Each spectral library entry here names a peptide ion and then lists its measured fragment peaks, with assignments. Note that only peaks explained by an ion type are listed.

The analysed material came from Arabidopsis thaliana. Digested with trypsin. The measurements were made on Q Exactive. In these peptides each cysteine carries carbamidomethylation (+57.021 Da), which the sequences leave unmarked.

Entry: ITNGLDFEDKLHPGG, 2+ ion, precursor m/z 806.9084
386.205/0.155 "b4"
614.303/0.101 "y11^2+"
642.818/0.119 "y12^2+"
692.355/0.114 "b12^2+"
699.838/0.350 "y13^2+"
723.385/0.131 "y7"
741.365/0.127 "y14-H2O^2+"
750.361/0.436 "y14^2+"
797.893/0.268 "p-H2O^2+"
852.425/0.183 "y8"
999.496/0.362 "y9"
1114.523/0.926 "y10"
1133.552/0.129 "b10"
1227.612/0.262 "y11"
1246.634/0.245 "b11"
1284.622/0.375 "y12"
1355.698/0.312 "a12"
1383.698/1.000 "b12"
1398.670/0.446 "y13"
Chance of being right: 0.99

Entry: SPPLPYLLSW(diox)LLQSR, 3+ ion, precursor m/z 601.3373
390.206/0.325 "y3"
395.230/0.161 "b4"
616.382/0.200 "y5"
655.346/0.210 "b6"
768.432/0.526 "b7"
834.446/0.184 "y6"
881.518/0.115 "b8"
921.477/1.000 "y7"
1034.561/0.234 "y8"
Chance of being right: 0.90

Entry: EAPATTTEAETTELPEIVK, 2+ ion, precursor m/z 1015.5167
553.270/0.061 "b6-H2O"
585.365/0.711 "y5"
601.285/0.083 "internal PATTTE"
654.313/0.076 "b7-H2O"
672.325/0.085 "b7"
698.446/0.226 "y6"
783.355/0.098 "b8-H2O"
801.361/0.107 "b8"
827.496/0.119 "y7"
872.401/0.032 "b9"
906.467/0.232 "y17-H2O^2+"
915.476/0.458 "y17^2+"
928.540/0.181 "y8"
1029.587/0.421 "y9"
1140.616/0.042 "y10-H2O"
1158.631/0.551 "y10"
1229.670/0.887 "y11"
1340.700/0.105 "y12-H2O"
1358.711/0.674 "y12"
1459.757/0.954 "y13"
1560.806/1.000 "y14"
1661.855/0.657 "y15"
1732.896/0.169 "y16"
Chance of being right: 0.99

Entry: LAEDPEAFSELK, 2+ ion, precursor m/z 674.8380
460.741/0.242 "y8^2+"
623.344/0.113 "y5"
661.283/0.053 "internal PEAFSE"
665.829/0.085 "p-H2O^2+"
694.382/0.174 "y6"
805.416/0.023 "y7-H2O"
823.422/0.109 "y7"
902.463/0.032 "y8-H2O"
920.476/1.000 "y8"
1035.503/0.332 "y9"
1146.535/0.083 "y10-H2O"
1164.546/0.418 "y10"
1235.585/0.274 "y11"
Chance of being right: 0.99